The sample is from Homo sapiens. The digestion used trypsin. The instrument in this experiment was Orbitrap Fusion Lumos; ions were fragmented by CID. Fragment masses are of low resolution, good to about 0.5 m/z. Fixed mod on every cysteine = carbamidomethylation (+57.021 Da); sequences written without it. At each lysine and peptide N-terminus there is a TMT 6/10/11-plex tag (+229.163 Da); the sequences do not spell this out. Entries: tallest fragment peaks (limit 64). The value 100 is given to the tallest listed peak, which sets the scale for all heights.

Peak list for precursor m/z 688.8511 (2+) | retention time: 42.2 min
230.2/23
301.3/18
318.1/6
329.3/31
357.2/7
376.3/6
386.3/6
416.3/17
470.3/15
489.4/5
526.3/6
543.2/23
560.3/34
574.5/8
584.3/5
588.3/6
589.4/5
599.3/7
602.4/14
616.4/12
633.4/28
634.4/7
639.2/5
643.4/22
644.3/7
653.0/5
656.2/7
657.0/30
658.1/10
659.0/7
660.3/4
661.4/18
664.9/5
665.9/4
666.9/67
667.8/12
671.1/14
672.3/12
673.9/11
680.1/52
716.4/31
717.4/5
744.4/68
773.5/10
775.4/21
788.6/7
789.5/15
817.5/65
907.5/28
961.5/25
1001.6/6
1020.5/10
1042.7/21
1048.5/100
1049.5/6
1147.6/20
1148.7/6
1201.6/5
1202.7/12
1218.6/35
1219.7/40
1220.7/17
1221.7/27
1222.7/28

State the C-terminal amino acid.
The residue is arginine (R).

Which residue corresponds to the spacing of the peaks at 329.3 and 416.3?
Gap: 87.0 | Match: serine (S) | Residue mass: 87.0

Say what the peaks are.
- 1048.5: y8
- 817.5: b5
- 680.1: precursor-H2O^2+
- 560.3: y4
- 329.3: b1
- 716.4: b4
- 961.5: y7
- 543.2: y4-NH3
- 643.4: y5-H2O
- 775.4: y6
- 1042.7: b7
- 301.3: a1
- 661.4: y5
- 416.3: b2
- 789.5: a5
- 602.4: b3
- 1202.7: b8
- 574.5: a3
- 318.1: y2-NH3
- 1049.5: y8 M+1
- 717.4: b4 M+1
- 584.3: b3-H2O

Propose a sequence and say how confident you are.
VSWNTPQCR [99%]

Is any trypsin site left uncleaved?
It has none.

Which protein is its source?
RING finger protein 37 (UBOX5, O94941), residues 92 to 100.